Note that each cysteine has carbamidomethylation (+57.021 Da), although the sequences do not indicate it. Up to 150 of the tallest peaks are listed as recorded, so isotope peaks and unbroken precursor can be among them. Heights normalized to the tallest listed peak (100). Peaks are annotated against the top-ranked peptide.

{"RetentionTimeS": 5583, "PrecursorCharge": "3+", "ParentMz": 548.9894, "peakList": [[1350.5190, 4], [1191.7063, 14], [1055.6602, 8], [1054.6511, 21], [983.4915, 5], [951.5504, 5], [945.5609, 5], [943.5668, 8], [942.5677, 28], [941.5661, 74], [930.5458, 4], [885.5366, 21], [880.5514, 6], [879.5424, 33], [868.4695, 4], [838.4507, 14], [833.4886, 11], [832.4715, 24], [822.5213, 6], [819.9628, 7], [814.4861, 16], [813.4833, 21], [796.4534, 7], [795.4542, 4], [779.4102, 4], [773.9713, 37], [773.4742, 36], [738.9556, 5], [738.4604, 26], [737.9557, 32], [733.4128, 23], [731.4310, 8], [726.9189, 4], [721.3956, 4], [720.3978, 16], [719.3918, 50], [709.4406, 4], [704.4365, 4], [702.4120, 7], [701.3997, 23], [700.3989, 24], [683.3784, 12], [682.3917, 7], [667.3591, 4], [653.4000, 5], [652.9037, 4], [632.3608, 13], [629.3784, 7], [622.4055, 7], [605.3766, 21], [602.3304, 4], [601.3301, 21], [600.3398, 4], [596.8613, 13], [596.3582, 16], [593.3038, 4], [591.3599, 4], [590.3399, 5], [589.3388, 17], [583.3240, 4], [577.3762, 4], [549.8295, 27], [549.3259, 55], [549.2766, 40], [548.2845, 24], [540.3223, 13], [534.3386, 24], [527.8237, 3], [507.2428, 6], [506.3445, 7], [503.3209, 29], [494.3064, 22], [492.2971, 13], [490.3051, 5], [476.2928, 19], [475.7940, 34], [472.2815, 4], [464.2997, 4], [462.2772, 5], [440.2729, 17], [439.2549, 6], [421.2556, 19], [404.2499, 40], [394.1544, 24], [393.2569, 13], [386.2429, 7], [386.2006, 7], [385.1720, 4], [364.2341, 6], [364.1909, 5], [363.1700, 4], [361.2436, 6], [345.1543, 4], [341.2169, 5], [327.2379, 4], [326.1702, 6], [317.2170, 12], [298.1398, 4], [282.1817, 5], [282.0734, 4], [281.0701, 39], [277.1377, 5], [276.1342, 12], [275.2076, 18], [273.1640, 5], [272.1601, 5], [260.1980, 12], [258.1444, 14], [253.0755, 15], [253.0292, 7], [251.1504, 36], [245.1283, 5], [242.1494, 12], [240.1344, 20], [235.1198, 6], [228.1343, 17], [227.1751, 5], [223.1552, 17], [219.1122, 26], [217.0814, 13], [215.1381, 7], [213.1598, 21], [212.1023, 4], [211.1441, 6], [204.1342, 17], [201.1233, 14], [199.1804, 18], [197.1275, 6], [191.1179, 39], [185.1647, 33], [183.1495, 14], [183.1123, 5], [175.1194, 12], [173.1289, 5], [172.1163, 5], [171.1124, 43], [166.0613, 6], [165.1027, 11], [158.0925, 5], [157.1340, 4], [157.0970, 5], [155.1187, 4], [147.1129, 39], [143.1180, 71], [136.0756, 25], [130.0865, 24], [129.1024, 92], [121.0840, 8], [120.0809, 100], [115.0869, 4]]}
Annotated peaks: 129.1024 y1-H2O; 130.0865 y1-NH3; 147.1129 y1; 204.1342 y2; 317.2170 y3; 386.2429 y4-H2O; 404.2499 y4; 503.3209 y5; 583.3240 b6-H2O; 601.3301 b6; 602.3304 b6 13C; 632.3608 y6; 682.3917 b7-H2O; 683.3784 b7-NH3; 700.3989 b7; 719.3918 y7; 720.3978 y7 13C; 721.3956 y7 13C2; 796.4534 b8-NH3; 813.4833 b8; 814.4861 b8 13C; 832.4715 y8; 945.5609 y9
First choice: SKNTGLVLLSEVSLGK (99%)
Formula: C72H129N19O24
Calculated mass: 1643.9458 Da
Precursor mass error: +0.4 ppm
Explained intensity: 21%
Cleavages seen: 10 of 15
Source protein: Poly [ADP-ribose] polymerase (NEMVEDRAFT_v1g161451, A7RQ13)
Organism: Nematostella vectensis

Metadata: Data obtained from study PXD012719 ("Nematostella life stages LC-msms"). organism=Nematostella vectensis. Proteins were digested with trypsin. The spectra come from Q Exactive, and fragmentation was by HCD.